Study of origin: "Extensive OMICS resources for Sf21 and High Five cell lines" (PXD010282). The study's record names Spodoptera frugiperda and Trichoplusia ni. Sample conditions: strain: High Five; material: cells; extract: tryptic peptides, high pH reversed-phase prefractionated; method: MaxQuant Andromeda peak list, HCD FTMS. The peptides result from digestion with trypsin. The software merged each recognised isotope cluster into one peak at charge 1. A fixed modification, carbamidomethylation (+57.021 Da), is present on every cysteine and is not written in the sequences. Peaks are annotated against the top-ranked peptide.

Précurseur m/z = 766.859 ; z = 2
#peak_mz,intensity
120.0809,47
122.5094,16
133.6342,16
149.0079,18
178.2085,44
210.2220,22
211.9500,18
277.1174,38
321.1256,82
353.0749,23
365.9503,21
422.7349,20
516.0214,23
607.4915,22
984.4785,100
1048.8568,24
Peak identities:
y9: 984.4785
b2 +[Acetyl]-MF: 321.1256
internal-FE: 277.1174
imm(F): 120.0809
ID: [Acetyl]-MFEVPAWGDDVPK
Est. probability: 60%
Competing matches: something unlisted, 40%
Neutral mass: 1531.703 Da